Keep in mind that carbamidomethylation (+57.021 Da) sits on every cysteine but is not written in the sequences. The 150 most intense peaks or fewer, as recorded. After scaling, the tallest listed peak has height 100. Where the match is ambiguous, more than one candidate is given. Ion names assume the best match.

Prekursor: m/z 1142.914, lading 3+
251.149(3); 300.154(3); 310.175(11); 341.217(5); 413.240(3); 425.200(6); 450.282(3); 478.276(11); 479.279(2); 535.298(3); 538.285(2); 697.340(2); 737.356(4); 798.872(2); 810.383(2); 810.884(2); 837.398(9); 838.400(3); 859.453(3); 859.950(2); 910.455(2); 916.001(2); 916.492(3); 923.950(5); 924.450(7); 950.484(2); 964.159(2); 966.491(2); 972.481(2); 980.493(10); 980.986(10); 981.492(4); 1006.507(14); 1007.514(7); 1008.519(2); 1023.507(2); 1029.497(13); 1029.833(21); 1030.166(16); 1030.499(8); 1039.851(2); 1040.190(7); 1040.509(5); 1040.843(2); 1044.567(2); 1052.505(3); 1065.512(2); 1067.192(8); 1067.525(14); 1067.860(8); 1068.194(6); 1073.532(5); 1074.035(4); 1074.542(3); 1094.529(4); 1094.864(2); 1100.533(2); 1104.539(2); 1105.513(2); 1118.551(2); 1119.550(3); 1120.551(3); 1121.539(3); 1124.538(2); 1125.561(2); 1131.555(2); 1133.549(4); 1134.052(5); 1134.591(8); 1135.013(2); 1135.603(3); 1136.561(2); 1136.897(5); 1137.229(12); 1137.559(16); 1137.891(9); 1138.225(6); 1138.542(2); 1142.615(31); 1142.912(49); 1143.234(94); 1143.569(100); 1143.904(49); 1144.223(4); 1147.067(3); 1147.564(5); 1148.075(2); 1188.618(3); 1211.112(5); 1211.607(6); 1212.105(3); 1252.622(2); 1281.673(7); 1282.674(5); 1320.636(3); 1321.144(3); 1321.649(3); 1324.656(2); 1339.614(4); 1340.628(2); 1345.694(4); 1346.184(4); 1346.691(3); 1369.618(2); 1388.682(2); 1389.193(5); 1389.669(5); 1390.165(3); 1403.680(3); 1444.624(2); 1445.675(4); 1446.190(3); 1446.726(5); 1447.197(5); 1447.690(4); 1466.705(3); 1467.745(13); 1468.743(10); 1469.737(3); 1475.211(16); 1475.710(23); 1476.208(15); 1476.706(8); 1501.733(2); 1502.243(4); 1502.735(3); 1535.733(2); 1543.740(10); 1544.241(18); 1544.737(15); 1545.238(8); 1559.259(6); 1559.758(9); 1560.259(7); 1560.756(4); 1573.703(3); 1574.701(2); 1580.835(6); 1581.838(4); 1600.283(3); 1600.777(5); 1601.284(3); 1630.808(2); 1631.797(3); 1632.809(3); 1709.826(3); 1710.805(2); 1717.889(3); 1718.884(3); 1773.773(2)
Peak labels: y(2) at 310.175; y(3) at 425.200; y(4) at 538.285; y(8) at 1006.507; y(9) at 1134.591; y(10) at 1281.673; y(11) at 1467.745; y(12) at 1580.835; y(13) at 1717.889; y(13)²⁺ at 859.453; y(14)²⁺ at 916.001; y(16)²⁺ at 1044.567; y(20)²⁺ at 1252.622; y(22)²⁺ at 1345.694; y(24)²⁺ at 1446.726; y(25)²⁺ at 1475.211; y(26)²⁺ at 1543.740; y(27)²⁺ at 1600.283; b(3) at 341.217; b(4) at 478.276; b(5) at 535.298; b(7) at 737.356; b(10) at 1052.505; b(13) at 1339.614; b(15)²⁺ at 798.872; b(16) at 1709.826; b(17)²⁺ at 923.950; b(18)²⁺ at 980.493; b(19)²⁺ at 1073.532; b(20)²⁺ at 1147.067; b(21)²⁺ at 1211.112; b(24)²⁺ at 1388.682; b(27)²⁺ at 1559.259; y(25)-NH3²⁺ at 1466.705; b(11)-H2O at 1121.539; b(20)-NH3²⁺ at 1138.542; b(28)-H2O²⁺ at 1631.797; a(4) at 450.282; p-H2O³⁺ at 1136.897; p-NH3³⁺ at 1137.229; p³⁺ at 1142.912; IH internal at 251.149; PEELID internal at 697.340; b(4) 13C at 479.279; y(13)²⁺ 13C at 859.950; b(17)²⁺ 13C at 924.450; b(18)²⁺ 13C at 980.986; b(18)²⁺ 13C2 at 981.492; y(8) 13C at 1007.514; y(8) 13C2 at 1008.519; b(19)²⁺ 13C at 1074.035; b(19)²⁺ 13C2 at 1074.542; y(9) 13C at 1135.603; p-NH3³⁺ 13C at 1137.559; p-NH3³⁺ 13C2 at 1137.891; p-NH3³⁺ 13C3 at 1138.225; b(20)²⁺ 13C at 1147.564; b(20)²⁺ 13C2 at 1148.075; b(21)²⁺ 13C at 1211.607; b(21)²⁺ 13C2 at 1212.105; y(10) 13C at 1282.674; b(13) 13C at 1340.628; b(24)²⁺ 13C at 1389.193; y(11) 13C at 1468.743; y(11) 13C2 at 1469.737; y(25)²⁺ 13C at 1475.710; y(25)²⁺ 13C2 at 1476.208; y(25)²⁺ 13C3 at 1476.706; y(26)²⁺ 13C at 1544.241; y(26)²⁺ 13C2 at 1544.737; y(26)²⁺ 13C3 at 1545.238; b(27)²⁺ 13C at 1559.758; b(27)²⁺ 13C2 at 1560.259; b(27)²⁺ 13C3 at 1560.756; y(12) 13C at 1581.838; y(27)²⁺ 13C at 1600.777; y(27)²⁺ 13C2 at 1601.284; y(13) 13C at 1718.884
Proposed peptide: NIIHGSDSVESAEKEIHLWFKPEELIDYK
Posterior probability: 99%
Calculated mass: 3425.7143 Da
Bonds covered: 19 of 28
Observed mass: 3425.720 Da
Residues the ladder does not order: N1-I2, S6-D7, S8-V9, S11-E13, K14-E15, P22-E24, Y28-K29

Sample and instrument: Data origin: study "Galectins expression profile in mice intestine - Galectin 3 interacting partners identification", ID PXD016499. Source species: Mus musculus. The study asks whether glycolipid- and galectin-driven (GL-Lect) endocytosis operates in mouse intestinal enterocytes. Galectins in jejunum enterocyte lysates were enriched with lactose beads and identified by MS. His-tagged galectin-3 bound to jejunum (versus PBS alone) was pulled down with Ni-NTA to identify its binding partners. Conditions of this sample: strain: C57BL/6; material: jejunum enterocytes. Peptides were generated by digestion with trypsin. Fragmentation used: HCD.